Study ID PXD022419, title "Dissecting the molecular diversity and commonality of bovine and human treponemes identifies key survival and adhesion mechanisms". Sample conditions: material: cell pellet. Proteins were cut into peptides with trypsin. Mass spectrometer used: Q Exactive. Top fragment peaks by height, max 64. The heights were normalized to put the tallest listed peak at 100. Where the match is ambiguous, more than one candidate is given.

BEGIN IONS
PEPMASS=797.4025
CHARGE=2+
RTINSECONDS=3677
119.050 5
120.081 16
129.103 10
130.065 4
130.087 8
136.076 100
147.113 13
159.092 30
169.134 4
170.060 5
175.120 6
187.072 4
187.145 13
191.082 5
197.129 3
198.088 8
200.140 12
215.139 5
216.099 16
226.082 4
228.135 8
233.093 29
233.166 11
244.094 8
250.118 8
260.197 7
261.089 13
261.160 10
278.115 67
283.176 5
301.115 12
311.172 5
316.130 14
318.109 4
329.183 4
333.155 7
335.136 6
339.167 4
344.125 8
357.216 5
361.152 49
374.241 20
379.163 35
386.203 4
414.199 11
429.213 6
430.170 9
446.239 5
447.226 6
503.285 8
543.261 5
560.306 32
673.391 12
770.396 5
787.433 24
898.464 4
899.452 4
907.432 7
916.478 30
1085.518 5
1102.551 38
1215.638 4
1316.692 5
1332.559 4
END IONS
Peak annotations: {"147.113": "y1 +K", "260.197": "y2 +I", "374.241": "y3 +N", "503.285": "y4 +E", "560.306": "y5 +G", "673.391": "y6 +L", "787.433": "y7 +N", "916.478": "y8 +E", "1102.551": "y9 +W", "1215.638": "y10 +L", "1316.692": "y11 +T", "278.115": "b2 +YN", "379.163": "b3 +T", "129.103": "y1-H2O", "130.087": "y1-NH3", "357.216": "y3-NH3", "898.464": "y8-H2O", "899.452": "y8-NH3", "261.089": "b2-NH3", "361.152": "b3-H2O", "250.118": "a2", "187.072": "GE internal", "187.145": "TL-CO internal", "197.129": "TL-H2O internal", "198.088": "NT-H2O internal", "200.140": "NL-CO internal", "215.139": "TL internal", "216.099": "NT internal", "226.082": "EN-H2O internal", "228.135": "NL internal", "244.094": "EN internal", "301.115": "GEN internal", "311.172": "NTL-H2O internal", "316.130": "WE internal", "329.183": "NTL internal", "414.199": "ENLG internal", "429.213": "LWE internal", "430.170": "WEN internal", "543.261": "LWEN internal", "136.076": "imm(Y)", "159.092": "imm(W)"}
Best candidate: YNTLWENLGENIK, probability 0.99
Modified residues: none
Molecular formula: C72H108N18O23
Calculated monoisotopic mass: 1592.7835 Da
Bond coverage: 11 of 12
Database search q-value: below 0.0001
Protein: Urocanate reductase (FUT82_04145, A0A0B7GRK1)
Residues: 339-351